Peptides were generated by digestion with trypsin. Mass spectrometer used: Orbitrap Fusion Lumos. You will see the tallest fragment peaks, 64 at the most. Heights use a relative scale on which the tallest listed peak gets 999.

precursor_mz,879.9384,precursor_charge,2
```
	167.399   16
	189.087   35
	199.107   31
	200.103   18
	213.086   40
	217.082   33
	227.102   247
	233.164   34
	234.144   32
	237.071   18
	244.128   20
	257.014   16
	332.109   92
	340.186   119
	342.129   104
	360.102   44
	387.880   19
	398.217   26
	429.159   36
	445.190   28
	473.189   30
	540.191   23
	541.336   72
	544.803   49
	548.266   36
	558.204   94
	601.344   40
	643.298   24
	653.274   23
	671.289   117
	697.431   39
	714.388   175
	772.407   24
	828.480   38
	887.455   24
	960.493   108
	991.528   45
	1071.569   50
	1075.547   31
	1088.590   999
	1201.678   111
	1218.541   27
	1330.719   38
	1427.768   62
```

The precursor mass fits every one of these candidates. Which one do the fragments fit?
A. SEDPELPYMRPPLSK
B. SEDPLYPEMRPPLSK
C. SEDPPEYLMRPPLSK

Candidate A.

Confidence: secure
Explained peaks:
y9 1088.590
int. PE 227.102
y12^2 714.388
int. PEL 340.186
b6 671.289
y10 1201.678
int. EDP 342.129
b5 558.204
b3 332.109
y5 541.336
y12 1427.768
y9-NH3 1071.569
y9^2 544.803
y8 991.528
int. DP 213.086
y10^2 601.344
y6 697.431
y7 828.480
y11 1330.719
int. PYMR 548.266
b4 429.159
a2 189.087
b2 217.082
y2 234.144
int. PE-CO 199.107
b10 1218.541
a6 643.298
b5-H2O 540.191
b6-H2O 653.274